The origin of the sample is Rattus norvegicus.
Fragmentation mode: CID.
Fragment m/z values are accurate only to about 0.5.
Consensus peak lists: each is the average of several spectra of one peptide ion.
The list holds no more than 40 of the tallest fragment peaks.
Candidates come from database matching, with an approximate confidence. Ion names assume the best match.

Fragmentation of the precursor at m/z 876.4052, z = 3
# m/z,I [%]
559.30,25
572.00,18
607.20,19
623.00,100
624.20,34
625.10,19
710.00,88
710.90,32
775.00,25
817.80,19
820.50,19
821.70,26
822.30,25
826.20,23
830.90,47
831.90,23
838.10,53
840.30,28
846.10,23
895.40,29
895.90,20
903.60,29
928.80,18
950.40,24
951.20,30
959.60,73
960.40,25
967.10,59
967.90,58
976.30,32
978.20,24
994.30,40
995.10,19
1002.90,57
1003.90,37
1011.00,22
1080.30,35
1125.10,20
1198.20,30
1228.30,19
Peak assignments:
* 623.00 = y5
* 710.00 = y6
* 838.10 = y7
* 967.10 = y8
* 1080.30 = y9
* 826.20 = y15(2+)
* 1228.30 = y22(2+)
* 976.30 = b9
* 830.90 = b16(2+)
* 895.40 = b17(2+)
* 959.60 = b18(2+)
* 1002.90 = b19(2+)
* 1125.10 = b21(2+)
* 1198.20 = b22(2+)
* 607.20 = b12-H2O(2+)
* 821.70 = b16-H2O(2+)
* 950.40 = b18-H2O(2+)
* 710.90 = y6 iso1
Likeliest peptide: TARPFGMQSPGTTSQIEQSPM(ox)M(ox)GR
P(correct): 90%
Close rivals: none close
PTMs: oxidation on M21 and oxidation on M22
Elemental formula: C107H175N33O38S3
Theoretical neutral mass: 2626.1938 Da
Share of listed intensity explained: 57%
Bonds covered: 9 of 23